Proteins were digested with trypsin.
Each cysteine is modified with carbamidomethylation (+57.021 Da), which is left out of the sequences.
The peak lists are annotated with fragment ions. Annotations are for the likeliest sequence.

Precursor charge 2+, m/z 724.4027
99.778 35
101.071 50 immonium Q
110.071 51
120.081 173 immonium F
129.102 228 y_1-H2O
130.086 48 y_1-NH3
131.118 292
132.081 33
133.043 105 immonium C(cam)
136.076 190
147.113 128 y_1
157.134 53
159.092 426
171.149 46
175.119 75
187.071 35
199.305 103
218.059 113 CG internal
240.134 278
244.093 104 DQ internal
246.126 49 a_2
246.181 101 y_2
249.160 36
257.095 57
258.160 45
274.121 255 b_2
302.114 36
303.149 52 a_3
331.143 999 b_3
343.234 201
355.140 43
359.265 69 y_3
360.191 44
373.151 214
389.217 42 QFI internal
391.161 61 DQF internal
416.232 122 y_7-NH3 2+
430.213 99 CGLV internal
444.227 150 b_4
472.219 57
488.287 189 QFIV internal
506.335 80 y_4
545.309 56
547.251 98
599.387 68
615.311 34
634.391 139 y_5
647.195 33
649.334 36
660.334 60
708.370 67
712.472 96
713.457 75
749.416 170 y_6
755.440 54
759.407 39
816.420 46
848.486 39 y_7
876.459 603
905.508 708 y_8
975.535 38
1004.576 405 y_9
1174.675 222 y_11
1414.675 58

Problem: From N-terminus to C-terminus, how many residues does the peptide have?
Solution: Peptide length = 13 residues.

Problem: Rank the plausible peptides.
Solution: ICGLVGVDQFIVK
Certainty: very high, 99%